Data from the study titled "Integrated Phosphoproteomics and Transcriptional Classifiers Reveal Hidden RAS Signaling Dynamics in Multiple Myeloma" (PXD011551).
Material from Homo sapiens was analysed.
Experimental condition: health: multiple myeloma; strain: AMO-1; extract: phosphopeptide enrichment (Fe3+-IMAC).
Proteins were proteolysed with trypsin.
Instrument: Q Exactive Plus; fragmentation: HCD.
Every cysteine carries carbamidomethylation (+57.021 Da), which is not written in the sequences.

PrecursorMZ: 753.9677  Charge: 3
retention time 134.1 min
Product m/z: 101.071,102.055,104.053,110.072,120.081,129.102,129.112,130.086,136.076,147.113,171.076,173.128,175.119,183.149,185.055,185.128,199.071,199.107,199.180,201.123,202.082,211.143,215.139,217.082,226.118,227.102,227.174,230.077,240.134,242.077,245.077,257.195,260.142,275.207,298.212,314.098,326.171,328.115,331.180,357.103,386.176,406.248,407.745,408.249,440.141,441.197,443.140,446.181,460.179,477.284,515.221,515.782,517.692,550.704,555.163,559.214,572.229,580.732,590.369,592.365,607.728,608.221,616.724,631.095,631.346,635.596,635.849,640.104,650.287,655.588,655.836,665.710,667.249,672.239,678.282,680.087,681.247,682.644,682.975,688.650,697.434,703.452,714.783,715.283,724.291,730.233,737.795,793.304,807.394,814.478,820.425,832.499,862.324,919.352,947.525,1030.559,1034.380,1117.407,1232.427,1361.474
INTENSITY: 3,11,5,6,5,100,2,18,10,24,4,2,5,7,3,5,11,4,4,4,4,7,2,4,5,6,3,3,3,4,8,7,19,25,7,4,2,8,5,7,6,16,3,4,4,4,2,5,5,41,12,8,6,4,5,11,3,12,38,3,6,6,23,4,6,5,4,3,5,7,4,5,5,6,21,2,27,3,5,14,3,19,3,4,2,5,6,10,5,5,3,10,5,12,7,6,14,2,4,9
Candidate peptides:
* NDREYDS(+79.97)GDT(+79.97)DEIIAMKK, 0.99
Molecular formula: C86H140N24O41P2S
Theoretical neutral mass: 2258.8804 Da
Error: +0.4 ppm
Intensity explained: 61%
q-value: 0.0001
Protein's organism: Homo sapiens
Observed mass: 2258.881 Da
Order taken from the database: N1-D2, S7-T10
Annotation: [(147.11, "y1"), (275.21, "y2"), (406.25, "y3"), (477.28, "y4"), (590.37, "y5"), (703.45, "y6"), (832.50, "y7"), (947.53, "y8"), (230.08, "b2"), (386.18, "b3"), (515.22, "b4"), (678.28, "b5"), (793.30, "b6"), (129.10, "y1-18"), (130.09, "y1-17"), (257.20, "y2-18"), (814.48, "y7-18"), (407.75, "y7-18^2"), (1030.56, "y9-98"), (515.78, "y9-98^2"), (862.32, "b7-98"), (919.35, "b8-98"), (460.18, "b8-98^2"), (1034.38, "b9-98"), (517.69, "b9-98^2"), (665.71, "b11-98^2"), (730.23, "b12-98^2"), (202.08, "a2"), (650.29, "a5"), (185.13, "internal-IA"), (199.18, "internal-II-28"), (217.08, "internal-DE-28"), (227.17, "internal-II"), (245.08, "internal-DE"), (260.14, "internal-MK"), (298.21, "internal-IIA"), (331.18, "internal-AMK"), (102.06, "imm. E"), (104.05, "imm. M"), (129.11, "imm. R"), (136.08, "imm. Y")]